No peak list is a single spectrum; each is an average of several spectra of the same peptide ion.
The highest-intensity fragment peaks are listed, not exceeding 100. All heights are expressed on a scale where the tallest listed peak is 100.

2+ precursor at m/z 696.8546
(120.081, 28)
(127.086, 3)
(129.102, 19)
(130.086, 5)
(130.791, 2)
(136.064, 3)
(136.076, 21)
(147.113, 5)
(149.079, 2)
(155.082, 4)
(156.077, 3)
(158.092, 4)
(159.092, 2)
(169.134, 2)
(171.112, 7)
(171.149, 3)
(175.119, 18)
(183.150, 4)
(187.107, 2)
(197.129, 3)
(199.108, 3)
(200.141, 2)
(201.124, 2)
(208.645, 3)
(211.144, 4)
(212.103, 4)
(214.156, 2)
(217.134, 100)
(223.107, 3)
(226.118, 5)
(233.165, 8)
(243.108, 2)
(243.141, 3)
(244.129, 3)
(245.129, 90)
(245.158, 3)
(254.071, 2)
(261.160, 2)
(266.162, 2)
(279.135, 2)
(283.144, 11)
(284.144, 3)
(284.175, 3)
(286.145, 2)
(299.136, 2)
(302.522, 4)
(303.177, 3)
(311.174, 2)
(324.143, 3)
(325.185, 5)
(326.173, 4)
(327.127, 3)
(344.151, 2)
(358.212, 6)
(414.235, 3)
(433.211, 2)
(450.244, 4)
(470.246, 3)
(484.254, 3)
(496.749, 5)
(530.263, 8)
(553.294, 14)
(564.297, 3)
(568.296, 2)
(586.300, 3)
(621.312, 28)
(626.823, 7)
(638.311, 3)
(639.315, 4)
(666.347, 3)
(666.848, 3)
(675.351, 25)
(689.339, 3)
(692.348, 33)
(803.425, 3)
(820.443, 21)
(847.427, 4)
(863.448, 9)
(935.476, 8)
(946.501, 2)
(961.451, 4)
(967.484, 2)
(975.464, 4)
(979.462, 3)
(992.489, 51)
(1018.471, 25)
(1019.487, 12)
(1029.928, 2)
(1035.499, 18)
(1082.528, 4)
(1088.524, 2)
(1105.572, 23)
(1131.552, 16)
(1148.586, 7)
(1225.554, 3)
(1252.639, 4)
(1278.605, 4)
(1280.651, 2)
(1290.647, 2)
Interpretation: [Carbamyl]-PFIGDKAGNFQR
Confidence: 0.65
Other possibilities: PFIGDK[Carbamyl]AGNFQR, probability 0.35
From protein: Phosphopentomutase (deoB, P0A6K6) | Taxon: Escherichia coli
Peak assignments (first sequence): F immonium 120.081, y1-NH3 158.092, y1 175.119, int(AGN) 243.108, int(IGD) 286.145, y2 303.177, int(IGDK) 414.235, int(FIGD) 433.211, y3 450.244, y9^2 496.749, y10^2 553.294, y4 564.297, y5 621.312, y11^2 626.823, y6 692.348, y7-NH3 803.425, y7 820.443, y8 935.476, y9-NH3 975.464, y9 992.489, y10 1105.572, y11 1252.639

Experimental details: The sample analysed here came from Escherichia coli. Precursors were fragmented using HCD.